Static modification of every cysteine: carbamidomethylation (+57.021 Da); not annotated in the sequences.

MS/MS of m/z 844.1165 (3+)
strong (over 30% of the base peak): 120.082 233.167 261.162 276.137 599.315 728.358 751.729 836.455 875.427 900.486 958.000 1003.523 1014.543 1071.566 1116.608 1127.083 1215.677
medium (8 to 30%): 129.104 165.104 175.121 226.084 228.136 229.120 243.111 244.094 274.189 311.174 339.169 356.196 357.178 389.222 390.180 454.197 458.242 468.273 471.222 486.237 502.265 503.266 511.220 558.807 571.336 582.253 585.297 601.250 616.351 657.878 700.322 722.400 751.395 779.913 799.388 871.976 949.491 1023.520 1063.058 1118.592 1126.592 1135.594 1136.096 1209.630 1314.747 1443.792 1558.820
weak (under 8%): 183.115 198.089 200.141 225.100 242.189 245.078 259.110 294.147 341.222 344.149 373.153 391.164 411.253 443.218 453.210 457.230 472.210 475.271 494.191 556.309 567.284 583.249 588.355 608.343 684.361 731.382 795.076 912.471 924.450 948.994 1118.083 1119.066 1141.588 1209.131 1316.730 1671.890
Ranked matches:
  IFQNLDGALDEVVLKFEMGHVR	almost certain, 99%
Modified residues: none | Mass error: +9.0 ppm | Share of listed intensity explained: 80% | Source protein: Procollagen-lysine,2-oxoglutarate 5-dioxygenase 1 (PLOD1, Q02809) | Protein positions: 206-227 | Organism: Homo sapiens | Residues whose order the peaks leave open: none
Peak labels: y17++ 958.00 | y7 875.43 | a2 233.17 | y16++ 900.49 | imm. F 120.08 | y19++ 1071.57 | y8 1003.52 | y9 1116.61 | y10 1215.68 | b2 261.16 | y18++ 1014.54 | internal FQ 276.14 | y5 599.32 | y20-NH3++ 1127.08 | y6 728.36 | y14++ 836.46 | internal QN 243.11 | b4 503.27 | b3 389.22 | y20++ M+1 1136.10 | y13++ 779.91 | y4 468.27 | y12++ 722.40 | internal FQN 390.18 | y1 175.12 | y20++ 1135.59 | y19-NH3++ 1063.06 | internal DGA 244.09 | y15++ 871.98 | b5 616.35 | y11 1314.75 | y13 1558.82 | b4-NH3 486.24 | y17-NH3++ 949.49 | internal QNL 356.20 | y12 1443.79 | b18-NH3++ 1023.52 | y11++ 657.88 | internal LDGA 357.18 | internal QNLD 471.22 | y20-H2O++ 1126.59 | y8++ 502.27 | internal NL 228.14 | y9++ 558.81 | y21++ M+1 1209.63 | internal LD 229.12 | y2 274.19 | a4 475.27 | y10++ 608.34 | internal NL-CO 200.14 | y17-H2O++ 948.99 | y14 1671.89 | internal DEVV 443.22 | a5 588.36 | internal DEV 344.15 | internal DE 245.08 | y3 411.25 | internal LK 242.19 | y21++ 1209.13 | internal LDEV 457.23 | b6 731.38

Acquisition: Sample species: Homo sapiens. The peptides come from proteins digested with trypsin. Acquired with HCD fragmentation.